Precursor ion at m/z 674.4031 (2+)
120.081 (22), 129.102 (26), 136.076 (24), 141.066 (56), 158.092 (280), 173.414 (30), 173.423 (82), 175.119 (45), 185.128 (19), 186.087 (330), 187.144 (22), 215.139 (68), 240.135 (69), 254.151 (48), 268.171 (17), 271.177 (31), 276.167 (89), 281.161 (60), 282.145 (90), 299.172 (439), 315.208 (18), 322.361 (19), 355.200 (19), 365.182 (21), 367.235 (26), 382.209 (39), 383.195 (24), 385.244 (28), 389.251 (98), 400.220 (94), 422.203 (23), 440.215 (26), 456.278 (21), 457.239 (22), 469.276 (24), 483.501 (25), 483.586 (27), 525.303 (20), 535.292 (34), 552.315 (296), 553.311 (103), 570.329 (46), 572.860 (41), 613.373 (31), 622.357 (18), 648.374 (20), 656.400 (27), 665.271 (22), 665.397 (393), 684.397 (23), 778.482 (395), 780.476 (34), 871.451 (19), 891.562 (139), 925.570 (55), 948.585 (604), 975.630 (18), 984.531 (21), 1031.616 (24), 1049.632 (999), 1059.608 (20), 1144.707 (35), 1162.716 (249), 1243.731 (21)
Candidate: NALTGLLLYLTR, 0.99
PTMs: none
Molecular formula: C62H106N16O17
Mass error: -0.4 ppm
Share of listed intensity explained: 84%
Bonds covered: 10 of 11
Precursor neutral mass: 1346.792 Da
Peak labels: [(136.076, "Imm-Y"), (158.092, "a2"), (175.119, "y1"), (185.128, "int. AL"), (186.087, "b2"), (187.144, "int. LT-CO"), (215.139, "int. LT"), (271.177, "a3"), (276.167, "y2"), (281.161, "b3-H2O"), (282.145, "b3-NH3"), (299.172, "b3"), (382.209, "b4-H2O"), (383.195, "b4-NH3"), (385.244, "int. LTGL"), (389.251, "y3"), (400.220, "b4"), (440.215, "b5-NH3"), (457.239, "b5"), (535.292, "y4-NH3"), (552.315, "y4"), (570.329, "b6"), (572.860, "y10-H2O++"), (648.374, "y5-NH3"), (665.397, "y5"), (778.482, "y6"), (891.562, "y7"), (948.585, "y8"), (1031.616, "y9-H2O"), (1049.632, "y9"), (1144.707, "y10-H2O"), (1162.716, "y10")]

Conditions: Sample details: material: cell lysate; treatment: vehicle (DMSO); time: 4 h. Digestion was done with trypsin. The instrument was Orbitrap Fusion.